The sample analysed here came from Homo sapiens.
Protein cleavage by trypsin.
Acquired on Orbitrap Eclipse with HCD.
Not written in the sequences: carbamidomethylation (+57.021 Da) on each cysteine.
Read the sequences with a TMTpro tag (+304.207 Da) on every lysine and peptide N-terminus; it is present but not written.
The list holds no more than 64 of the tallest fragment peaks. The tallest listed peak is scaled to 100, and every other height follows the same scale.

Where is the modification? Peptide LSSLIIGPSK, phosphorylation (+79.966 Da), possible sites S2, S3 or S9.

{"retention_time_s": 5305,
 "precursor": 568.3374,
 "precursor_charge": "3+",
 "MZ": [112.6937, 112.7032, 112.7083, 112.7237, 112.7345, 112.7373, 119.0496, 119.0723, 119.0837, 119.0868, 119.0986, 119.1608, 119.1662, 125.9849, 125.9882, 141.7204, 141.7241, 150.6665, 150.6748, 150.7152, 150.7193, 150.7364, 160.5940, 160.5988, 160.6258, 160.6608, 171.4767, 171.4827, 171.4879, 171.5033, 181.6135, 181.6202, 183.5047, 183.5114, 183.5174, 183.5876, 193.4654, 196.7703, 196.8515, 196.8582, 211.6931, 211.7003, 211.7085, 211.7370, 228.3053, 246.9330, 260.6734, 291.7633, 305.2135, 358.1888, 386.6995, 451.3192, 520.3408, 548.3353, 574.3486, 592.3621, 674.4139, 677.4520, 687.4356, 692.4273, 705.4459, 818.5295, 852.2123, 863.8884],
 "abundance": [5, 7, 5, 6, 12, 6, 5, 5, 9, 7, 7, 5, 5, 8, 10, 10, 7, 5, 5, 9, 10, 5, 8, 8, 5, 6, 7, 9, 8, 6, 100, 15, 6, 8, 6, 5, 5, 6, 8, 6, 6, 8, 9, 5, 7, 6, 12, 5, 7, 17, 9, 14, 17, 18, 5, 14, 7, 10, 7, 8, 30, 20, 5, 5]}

y3++ at 358.1888, b4 at 705.4459 and b5 at 818.5295 can be explained by S9 but not by S3. Looking at y3++ at 358.1888, b4 at 705.4459 and b5 at 818.5295, the match is with S9, not with S2. It sits on S9: LSSLIIGPS[Phospho]K.

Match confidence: near certain
Assigned peaks:
451.3192 → y1
358.1888 → y3++
386.6995 → y4++
592.3621 → b3
705.4459 → b4
818.5295 → b5
520.3408 → y2-H3PO4
260.6734 → y2-H3PO4++
674.4139 → y4-H3PO4
574.3486 → b3-H2O
687.4356 → b4-H2O
677.4520 → a4
305.2135 → whole tag